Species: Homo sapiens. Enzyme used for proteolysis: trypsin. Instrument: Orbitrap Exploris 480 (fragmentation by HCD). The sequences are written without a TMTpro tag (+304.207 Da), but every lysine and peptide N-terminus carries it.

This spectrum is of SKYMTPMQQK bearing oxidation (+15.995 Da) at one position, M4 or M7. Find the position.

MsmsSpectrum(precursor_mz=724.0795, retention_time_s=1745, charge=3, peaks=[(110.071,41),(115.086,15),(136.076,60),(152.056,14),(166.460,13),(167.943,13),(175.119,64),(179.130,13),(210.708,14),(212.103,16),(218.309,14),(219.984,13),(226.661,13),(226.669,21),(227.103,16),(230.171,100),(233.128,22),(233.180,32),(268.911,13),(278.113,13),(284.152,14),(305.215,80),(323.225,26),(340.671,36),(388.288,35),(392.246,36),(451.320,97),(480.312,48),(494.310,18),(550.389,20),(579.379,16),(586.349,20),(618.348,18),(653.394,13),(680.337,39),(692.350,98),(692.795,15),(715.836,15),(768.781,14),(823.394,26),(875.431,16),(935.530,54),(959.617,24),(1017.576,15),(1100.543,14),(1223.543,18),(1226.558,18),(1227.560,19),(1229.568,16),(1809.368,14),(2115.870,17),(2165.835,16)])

The modification is placed on M4, which gives SKYM[Oxidation]TPMQQK. Checked against b_5^2 at 618.348 and y_5 at 935.530: M4 fits, no fit for M7.

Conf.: 98%
What each peak is: y_1 = 451.320; y_2 = 579.379; y_5 = 935.530; b_1 = 392.246; b_3^2 = 494.310; b_5^2 = 618.348; a_3 = 959.617; immonium Y = 136.076; whole tag = 305.215